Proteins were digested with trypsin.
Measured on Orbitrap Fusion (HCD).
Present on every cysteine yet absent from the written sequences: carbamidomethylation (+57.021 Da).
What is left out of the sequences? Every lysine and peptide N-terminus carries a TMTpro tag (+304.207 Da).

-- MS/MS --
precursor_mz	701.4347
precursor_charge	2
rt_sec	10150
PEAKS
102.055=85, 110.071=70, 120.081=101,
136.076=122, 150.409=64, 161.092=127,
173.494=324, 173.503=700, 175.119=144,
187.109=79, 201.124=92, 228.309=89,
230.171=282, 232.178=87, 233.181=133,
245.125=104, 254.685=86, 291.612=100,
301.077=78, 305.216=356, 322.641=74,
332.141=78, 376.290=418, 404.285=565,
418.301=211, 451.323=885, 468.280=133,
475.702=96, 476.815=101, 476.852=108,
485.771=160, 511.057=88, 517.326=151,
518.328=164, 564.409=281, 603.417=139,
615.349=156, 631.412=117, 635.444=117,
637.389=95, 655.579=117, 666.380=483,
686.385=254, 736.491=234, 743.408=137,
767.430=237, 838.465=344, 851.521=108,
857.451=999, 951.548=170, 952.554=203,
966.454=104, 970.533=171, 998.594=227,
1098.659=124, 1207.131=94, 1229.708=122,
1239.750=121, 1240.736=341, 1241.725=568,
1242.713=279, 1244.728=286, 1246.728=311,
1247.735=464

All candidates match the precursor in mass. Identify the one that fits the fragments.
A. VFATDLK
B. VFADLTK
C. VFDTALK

Option C. The b and y ions that match come to 7 for A, 5 for B and 11 for C.

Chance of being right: 0.99
Peak labels:
- 120.081: Imm-F
- 305.216: tag ion
- 376.290: a1
- 404.285: b1
- 451.323: y1
- 564.409: y2
- 635.444: y3
- 666.380: b3
- 736.491: y4
- 767.430: b4
- 838.465: b5
- 851.521: y5
- 951.548: b6
- 952.554: b6 M+1
- 998.594: y6